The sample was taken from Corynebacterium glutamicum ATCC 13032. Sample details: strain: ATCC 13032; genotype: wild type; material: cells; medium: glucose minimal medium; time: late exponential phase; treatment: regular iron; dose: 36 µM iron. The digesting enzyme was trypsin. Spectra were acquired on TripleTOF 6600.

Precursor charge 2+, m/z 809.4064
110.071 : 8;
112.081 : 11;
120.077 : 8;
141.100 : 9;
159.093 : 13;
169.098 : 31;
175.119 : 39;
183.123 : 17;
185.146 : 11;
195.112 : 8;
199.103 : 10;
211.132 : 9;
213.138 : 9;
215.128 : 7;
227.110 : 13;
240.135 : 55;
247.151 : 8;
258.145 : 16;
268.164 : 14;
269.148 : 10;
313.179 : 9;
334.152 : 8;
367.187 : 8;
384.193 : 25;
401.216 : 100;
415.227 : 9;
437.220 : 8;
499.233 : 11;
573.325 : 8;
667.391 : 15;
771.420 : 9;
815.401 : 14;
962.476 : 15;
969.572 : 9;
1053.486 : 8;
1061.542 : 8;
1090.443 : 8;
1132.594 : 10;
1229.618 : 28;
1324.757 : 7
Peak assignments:
  159.09 W immonium
  169.10 internal PA
  175.12 y1
  240.14 b3-H2O
  258.15 b3
  268.16 internal PAV
  401.22 y3
  815.40 y6
  962.48 y7
  1061.54 y8
Candidates, best first: {"LSGMPAVFWLDPER": "99%"}
Mods: none
Precursor error: -2.4 ppm
Intensity explained: 49%
Taxon: Corynebacterium glutamicum
Observed mass: 1616.798 Da
Residues the ladder does not order: L1-G3, M4-A6, W9-D11, P12-E13